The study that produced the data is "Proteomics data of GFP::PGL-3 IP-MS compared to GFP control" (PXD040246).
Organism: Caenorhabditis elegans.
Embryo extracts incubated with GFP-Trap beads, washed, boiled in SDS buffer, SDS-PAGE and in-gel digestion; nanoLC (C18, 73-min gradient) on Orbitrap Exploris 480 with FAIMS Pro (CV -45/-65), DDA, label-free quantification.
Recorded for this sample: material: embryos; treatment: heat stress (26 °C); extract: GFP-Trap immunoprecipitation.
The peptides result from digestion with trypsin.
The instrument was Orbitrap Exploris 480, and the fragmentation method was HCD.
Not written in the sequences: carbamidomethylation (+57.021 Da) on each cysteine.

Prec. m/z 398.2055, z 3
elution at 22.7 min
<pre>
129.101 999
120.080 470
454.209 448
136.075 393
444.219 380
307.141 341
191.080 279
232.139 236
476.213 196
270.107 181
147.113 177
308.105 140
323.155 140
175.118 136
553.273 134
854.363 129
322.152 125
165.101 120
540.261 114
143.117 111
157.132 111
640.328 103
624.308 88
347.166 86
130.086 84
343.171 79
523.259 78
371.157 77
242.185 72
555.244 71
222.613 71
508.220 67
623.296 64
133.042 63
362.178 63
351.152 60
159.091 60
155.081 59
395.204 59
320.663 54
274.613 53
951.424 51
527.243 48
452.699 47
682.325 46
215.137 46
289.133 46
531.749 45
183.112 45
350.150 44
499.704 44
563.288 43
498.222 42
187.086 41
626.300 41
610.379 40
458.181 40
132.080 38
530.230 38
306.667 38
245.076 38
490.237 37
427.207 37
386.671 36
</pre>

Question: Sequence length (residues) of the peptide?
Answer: The peptide has 10 residues.

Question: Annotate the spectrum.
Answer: 147.113 [y1 +K], 307.141 [y2 +C], 454.209 [y3 +F], 553.273 [y4 +V], 682.325 [y5 +E], 854.363 [y7 +GD], 951.424 [y8 +P], 476.213 [y8 2+], 540.261 [y9 2+ +K], 242.185 [b2 +LK], 640.328 [b6], 320.663 [b6 2+], 129.101 [y1-H2O], 130.086 [y1-NH3], 289.133 [y2-H2O], 531.749 [y9-NH3 2+], 623.296 [b6-NH3], 270.107 [internal-PGD], 120.080 [Imm-F], 133.042 [Imm-C(cam)]

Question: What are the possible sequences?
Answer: LKPGDEVFCK
Certainty: very strong

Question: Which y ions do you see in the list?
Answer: y1, y2, y3, y4, y5, y7, y8 and y9.

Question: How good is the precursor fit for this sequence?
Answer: The error is -0.9 ppm, given a calculated m/z of 398.2059.